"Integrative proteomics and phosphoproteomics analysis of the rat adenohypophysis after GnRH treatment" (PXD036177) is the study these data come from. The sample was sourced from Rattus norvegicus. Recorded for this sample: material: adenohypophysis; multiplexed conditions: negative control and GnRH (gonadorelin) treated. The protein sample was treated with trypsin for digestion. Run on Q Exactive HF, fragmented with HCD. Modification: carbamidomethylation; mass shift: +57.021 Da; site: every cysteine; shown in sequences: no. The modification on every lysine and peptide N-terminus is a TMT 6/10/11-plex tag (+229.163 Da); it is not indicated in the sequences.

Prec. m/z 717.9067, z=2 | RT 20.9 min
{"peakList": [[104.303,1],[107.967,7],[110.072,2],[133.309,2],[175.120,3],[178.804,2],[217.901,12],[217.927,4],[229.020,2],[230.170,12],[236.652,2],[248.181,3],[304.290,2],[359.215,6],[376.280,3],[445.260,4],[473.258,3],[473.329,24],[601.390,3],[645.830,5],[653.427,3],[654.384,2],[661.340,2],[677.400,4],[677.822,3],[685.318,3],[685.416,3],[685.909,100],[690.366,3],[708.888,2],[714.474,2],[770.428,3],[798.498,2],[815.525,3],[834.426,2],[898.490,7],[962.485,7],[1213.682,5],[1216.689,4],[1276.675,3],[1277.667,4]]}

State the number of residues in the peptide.
It contains 8 residues.

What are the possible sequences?
ENM[Oxidation]TLQPK
Probability correct: 99%
Competing matches: nothing close

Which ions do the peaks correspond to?
tag ion 230.170 | b1 359.215 | y1 376.280 | a2 445.260 | b2 473.258 | y2 473.329 | y3 601.390 | precursor-CH4SO 2+ 685.909 | y4 714.474 | b5-CH4SO 770.428 | y5-NH3 798.498 | y5 815.525 | b5 834.426 | b6-CH4SO 898.490 | b6 962.485

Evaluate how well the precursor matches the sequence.
m/z (calc) = 717.9050; error = +2.4 ppm.

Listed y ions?
y1, y2, y3, y4 and y5.